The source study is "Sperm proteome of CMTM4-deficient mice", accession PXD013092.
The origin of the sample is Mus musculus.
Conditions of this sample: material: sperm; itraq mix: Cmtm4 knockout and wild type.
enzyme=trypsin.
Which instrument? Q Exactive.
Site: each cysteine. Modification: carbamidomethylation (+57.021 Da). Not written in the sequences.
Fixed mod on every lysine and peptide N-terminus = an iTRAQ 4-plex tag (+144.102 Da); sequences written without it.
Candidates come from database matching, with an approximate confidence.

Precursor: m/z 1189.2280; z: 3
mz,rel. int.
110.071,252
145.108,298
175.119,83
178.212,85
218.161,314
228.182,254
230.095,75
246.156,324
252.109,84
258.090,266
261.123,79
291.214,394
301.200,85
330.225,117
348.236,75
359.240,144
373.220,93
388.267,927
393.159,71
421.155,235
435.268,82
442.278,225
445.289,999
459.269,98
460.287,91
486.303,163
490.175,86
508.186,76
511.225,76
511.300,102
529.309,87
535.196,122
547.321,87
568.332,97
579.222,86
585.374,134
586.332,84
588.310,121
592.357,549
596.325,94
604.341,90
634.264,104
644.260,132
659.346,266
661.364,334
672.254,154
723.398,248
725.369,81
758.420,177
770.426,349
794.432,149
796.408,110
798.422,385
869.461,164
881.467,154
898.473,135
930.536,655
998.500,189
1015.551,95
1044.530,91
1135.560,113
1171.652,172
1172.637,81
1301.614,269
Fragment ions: y1 +K = 291.214 | y2 +P = 388.267 | y3 +G = 445.289 | y4 +F = 592.357 | y5 +M = 723.398 | y6 +A = 794.432 | y7 +S = 881.467 | y8 +Y = 1044.530 | y10 +PC = 1301.614 | b1 +T = 246.156 | b2 +L = 359.240 | b3 +T = 460.287 | b4 +S = 547.321 | b5 +G = 604.341 | b6 +G = 661.364 | b7 +H = 798.422 | b8 +A = 869.461 | b9 +E = 998.500 | b10 +H = 1135.560 | b3-H2O = 442.278 | b4-H2O = 529.309 | b5-H2O = 586.332 | a1 = 218.161 | a7 = 770.426 | internal PC-CO = 230.095 | internal NH = 252.109 | internal PC = 258.090 | internal PY = 261.123 | internal GK = 330.225 | internal PYC = 421.155 | internal EGK = 459.269 | internal PCYS = 508.186 | internal PYCN = 535.196 | internal PCYSA = 579.222 | internal HEGK = 596.325 | internal PYCNH = 672.254 | H immonium = 110.071 | whole tag = 145.108
Best candidate: TLTSGGHAEHEGKPYCNHPCYSAMFGPK
Estimated confidence: 99%
Modified residues: only the fixed ones | Elemental formula: C147[13C]9H233N42[15N]3O45S3 | Mass error: -2.3 ppm | Cleavages seen: 19 of 27 | Source protein: Cysteine-rich protein 1 (Crip1, P63254) | Organism: Mus musculus | Neutral mass: 3564.662 Da